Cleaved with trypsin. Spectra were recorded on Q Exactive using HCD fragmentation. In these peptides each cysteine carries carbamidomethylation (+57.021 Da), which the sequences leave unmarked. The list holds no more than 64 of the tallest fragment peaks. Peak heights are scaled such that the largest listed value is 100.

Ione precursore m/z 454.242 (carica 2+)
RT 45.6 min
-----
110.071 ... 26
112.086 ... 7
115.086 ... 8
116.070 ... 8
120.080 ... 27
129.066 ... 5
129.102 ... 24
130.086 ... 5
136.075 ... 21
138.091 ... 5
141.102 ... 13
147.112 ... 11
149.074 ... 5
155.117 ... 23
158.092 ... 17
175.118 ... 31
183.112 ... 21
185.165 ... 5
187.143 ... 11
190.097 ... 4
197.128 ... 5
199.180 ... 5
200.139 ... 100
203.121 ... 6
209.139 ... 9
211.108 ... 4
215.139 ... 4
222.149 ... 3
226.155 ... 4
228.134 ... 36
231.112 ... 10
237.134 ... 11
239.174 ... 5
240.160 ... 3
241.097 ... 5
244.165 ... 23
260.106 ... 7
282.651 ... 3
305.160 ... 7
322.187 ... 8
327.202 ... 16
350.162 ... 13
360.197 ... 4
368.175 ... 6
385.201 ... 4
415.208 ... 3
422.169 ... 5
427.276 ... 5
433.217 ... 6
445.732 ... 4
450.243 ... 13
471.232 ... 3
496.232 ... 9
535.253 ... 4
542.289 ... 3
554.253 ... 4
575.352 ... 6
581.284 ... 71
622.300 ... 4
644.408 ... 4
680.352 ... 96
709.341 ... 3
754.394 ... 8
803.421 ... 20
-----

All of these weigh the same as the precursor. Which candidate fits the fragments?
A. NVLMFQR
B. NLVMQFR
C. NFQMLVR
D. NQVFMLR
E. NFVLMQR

Answer: B
Matching the b and y ions to the spectrum gives 4 for A, 7 for B, 1 for C, 1 for D and 1 for E.

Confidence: high, 99%
Marked peaks:
175.118 y1
322.187 y2
450.243 y3
581.284 y4
680.352 y5
228.134 b2
327.202 b3
158.092 y1-NH3
305.160 y2-NH3
433.217 y3-NH3
211.108 b2-NH3
200.139 a2
445.732 precursor-NH3²⁺
260.106 internal MQ
112.086 imm. R-NH3
120.080 imm. F